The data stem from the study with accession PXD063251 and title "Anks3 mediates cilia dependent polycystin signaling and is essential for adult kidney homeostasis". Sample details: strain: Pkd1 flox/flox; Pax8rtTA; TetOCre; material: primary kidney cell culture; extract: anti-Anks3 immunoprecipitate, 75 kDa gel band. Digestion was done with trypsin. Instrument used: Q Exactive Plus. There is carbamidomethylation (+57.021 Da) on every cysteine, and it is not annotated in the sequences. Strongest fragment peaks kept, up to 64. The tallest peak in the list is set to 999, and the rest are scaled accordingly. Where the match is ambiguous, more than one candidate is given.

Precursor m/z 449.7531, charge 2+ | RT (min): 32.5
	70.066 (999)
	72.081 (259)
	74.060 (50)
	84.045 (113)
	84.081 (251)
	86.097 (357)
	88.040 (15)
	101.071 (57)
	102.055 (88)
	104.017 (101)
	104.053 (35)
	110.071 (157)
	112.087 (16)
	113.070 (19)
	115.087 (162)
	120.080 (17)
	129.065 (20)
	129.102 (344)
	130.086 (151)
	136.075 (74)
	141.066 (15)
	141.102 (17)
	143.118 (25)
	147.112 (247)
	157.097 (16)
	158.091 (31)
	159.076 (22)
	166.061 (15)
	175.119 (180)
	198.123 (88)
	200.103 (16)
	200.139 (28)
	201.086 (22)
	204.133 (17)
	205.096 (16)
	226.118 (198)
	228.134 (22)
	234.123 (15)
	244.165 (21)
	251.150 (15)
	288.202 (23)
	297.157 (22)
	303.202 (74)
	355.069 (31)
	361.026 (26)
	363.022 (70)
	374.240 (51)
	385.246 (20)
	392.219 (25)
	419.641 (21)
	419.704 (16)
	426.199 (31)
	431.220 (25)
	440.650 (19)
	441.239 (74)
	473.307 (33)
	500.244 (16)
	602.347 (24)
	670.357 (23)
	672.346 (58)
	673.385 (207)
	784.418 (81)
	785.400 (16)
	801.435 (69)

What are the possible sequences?
PQAEVAGVK (confidence 99%)

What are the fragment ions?
imm. P = 70.066; imm. V = 72.081; imm. E-18 = 84.045; imm. K-17 = 84.081; imm. Q = 101.071; imm. E = 102.055; int(AG) = 129.065; y1-18 = 129.102; y1-17 = 130.086; y1 = 147.112; int(GV) = 157.097; a2 = 198.123; int(QA) = 200.103; int(AE) = 201.086; b2 = 226.118; int(VAG) = 228.134; b3 = 297.157; y3 = 303.202; y4 = 374.240; y8-18^2+ = 392.219; b4 = 426.199; p-17^2+ = 441.239; y5 = 473.307; y6 = 602.347; y7 = 673.385; y8-17 = 784.418; y8 = 801.435

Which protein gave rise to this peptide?
MICAL-like protein 2 (Micall2, Q3TN34), residues 671 to 679.